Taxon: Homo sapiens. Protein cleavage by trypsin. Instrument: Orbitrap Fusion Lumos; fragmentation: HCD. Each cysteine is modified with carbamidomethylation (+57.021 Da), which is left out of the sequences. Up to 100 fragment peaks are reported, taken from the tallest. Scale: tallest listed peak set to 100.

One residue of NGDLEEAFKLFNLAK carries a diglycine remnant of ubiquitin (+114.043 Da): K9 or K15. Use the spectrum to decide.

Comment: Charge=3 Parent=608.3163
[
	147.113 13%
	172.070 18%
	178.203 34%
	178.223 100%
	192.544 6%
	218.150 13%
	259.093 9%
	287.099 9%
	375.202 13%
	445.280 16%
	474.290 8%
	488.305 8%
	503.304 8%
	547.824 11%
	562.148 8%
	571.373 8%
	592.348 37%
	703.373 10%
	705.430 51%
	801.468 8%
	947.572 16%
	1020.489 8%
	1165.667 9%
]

What is seen for y1 at 147.113, y5 at 592.348 and y6 at 705.430 fits K9 and does not fit K15. The site turns out to be K9: NGDLEEAFK[GG]LFNLAK.

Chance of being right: 99%
Fragment ions: {"147.11": "y1", "218.15": "y2", "445.28": "y4", "592.35": "y5", "705.43": "y6", "947.57": "y7", "474.29": "y7++", "547.82": "y8++", "1165.67": "y9", "172.07": "b2", "287.10": "b3", "703.37": "y11-H2O++", "259.09": "internal EE", "375.20": "internal LFN"}